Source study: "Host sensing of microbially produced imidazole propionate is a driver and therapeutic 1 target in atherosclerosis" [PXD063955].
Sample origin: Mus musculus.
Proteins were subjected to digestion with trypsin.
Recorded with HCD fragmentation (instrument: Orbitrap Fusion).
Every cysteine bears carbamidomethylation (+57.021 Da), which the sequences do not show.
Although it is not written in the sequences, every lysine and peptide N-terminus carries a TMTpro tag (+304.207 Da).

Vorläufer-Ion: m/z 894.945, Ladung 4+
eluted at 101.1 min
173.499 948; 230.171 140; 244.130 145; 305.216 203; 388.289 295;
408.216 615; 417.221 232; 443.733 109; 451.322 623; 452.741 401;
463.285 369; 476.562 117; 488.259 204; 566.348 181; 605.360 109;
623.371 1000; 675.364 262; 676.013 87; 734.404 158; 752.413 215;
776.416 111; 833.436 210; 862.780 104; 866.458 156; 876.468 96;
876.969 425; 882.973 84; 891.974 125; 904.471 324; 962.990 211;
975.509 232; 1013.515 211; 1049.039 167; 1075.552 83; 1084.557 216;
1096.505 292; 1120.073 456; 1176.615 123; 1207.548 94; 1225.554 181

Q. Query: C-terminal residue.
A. It is lysine (K).

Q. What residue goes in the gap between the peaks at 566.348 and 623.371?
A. Difference 57.023, in line with glycine (G) (residue mass 57.021).

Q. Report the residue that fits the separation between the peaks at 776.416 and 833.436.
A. The distance between the peaks is 57.020, which fits the residue mass of glycine (G), 57.021.

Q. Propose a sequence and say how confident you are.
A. GTPDTGAASEEKGDTAAALEDDNEGDK (prob. 99%)

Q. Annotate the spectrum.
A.
451.322,y1
566.348,y2
623.371,y3
752.413,y4
866.458,y5
1096.505,y7
1225.554,y8
463.285,b2
675.364,b4
776.416,b5
833.436,b6
904.471,b7
975.509,b8
876.969,b12++
962.990,b14++
1013.515,b15++
1049.039,b16++
1084.557,b17++
1120.073,b18++
1176.615,b19++
605.360,y3-H2O
734.404,y4-H2O
1207.548,y8-H2O
1075.552,b17-H2O++
244.130,internal TAA
305.216,whole tag